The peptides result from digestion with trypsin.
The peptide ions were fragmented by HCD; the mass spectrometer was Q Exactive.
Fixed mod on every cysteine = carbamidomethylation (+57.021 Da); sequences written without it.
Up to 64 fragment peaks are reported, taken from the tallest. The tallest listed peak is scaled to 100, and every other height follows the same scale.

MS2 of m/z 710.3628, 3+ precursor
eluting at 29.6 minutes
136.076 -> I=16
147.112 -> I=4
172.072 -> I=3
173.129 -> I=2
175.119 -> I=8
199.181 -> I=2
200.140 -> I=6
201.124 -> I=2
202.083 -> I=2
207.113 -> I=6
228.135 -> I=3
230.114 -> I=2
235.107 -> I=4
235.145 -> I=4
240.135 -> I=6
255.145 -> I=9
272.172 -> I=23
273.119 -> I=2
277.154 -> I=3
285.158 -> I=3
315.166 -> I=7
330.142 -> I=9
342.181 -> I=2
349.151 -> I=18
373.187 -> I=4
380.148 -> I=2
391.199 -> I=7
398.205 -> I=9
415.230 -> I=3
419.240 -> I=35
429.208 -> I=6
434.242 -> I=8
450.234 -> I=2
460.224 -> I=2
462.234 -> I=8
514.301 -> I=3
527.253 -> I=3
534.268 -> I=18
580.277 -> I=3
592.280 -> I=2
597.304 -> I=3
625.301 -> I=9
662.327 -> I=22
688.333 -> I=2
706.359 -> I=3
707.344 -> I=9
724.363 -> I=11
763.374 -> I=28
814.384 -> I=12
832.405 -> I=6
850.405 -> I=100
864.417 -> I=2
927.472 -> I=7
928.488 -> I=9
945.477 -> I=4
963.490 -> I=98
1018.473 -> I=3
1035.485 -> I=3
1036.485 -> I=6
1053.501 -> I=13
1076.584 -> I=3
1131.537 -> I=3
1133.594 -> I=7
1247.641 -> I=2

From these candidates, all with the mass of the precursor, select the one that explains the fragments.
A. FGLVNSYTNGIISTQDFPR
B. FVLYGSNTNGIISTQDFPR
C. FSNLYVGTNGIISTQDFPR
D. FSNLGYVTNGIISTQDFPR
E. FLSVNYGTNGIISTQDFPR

FSNLYVGTNGIISTQDFPR (C).

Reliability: 0.99
Peak identities:
  850.405 y7
  963.490 y8
  419.240 y3
  763.374 y6
  272.172 y2
  662.327 y5
  349.151 b3
  534.268 y4
  136.076 imm(Y)
  1053.501 b10
  724.363 b6
  330.142 internal GTNG
  255.145 y2-NH3
  707.344 b6-NH3
  625.301 b5
  434.242 a4
  175.119 y1
  462.234 b4
  315.166 internal SNL
  1133.594 y10
  391.199 internal NLY
  200.140 internal NL-CO
  207.113 a2
  945.477 y8-H2O
  235.107 b2
  373.187 y6-H2O++
  172.072 internal NG
  228.135 internal NL
  1035.485 b10-H2O
  597.304 a5
  285.158 internal NGI
  706.359 b6-H2O
  277.154 internal LY
  1076.584 y9
  1247.641 y11
  201.124 internal IS
  173.129 internal IS-CO
  202.083 internal SN
  230.114 internal TQ
  273.119 internal GTN